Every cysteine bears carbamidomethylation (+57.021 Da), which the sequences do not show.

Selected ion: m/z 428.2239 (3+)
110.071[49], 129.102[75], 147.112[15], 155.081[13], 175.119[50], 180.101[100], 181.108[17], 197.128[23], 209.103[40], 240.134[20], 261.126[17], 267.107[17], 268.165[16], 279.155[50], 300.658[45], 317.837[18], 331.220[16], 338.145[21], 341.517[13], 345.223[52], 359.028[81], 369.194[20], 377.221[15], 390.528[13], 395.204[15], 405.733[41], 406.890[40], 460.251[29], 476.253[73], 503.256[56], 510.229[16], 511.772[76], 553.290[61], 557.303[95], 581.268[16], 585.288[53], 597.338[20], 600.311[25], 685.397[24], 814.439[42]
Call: LM[Oxidation]AHEKPDVAR 99%
Modifications: oxidation on M2
Molecular formula: C54H91N17O17S
Share of listed intensity explained: 65%
Backbone bonds with an ion: 9 of 10
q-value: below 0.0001
Source protein: V-type proton ATPase subunit H (AXG93_4201s1610, A0A176WBA2)
Taxon: Marchantia polymorpha
Order not shown by the fragments: V9-A10
Peak identities: 557.30 y5; 511.77 y9²⁺; 476.25 y8²⁺; 553.29 y10-CH4SO²⁺; 503.26 y9-NH3²⁺; 585.29 y10²⁺; 345.22 y3; 175.12 y1; 279.16 y5²⁺; 110.07 imm(H); 814.44 y7; 209.10 int AH; 406.89 precursor-CH4SO³⁺; 460.25 y4; 685.40 y6; 197.13 b2-CH4SO; 338.15 int AHE; 317.84 y8³⁺; 181.11 int AH-CO; 261.13 b2; 267.11 int HE; 268.17 b3-CH4SO; 395.20 int HEK; 341.52 y9³⁺; 390.53 y10³⁺

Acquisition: The analysed material came from Marchantia polymorpha. Sample conditions: run type: fraction series; material: thallus with rhizoids; pooled conditions: Tak-1, Tak-2, Mpfer-1, Mpmri-1; extract: strong cation exchange fractionation; fraction: SCX fraction 8. Protease for the digest: trypsin. Instrument: Q Exactive Plus (fragmentation by HCD).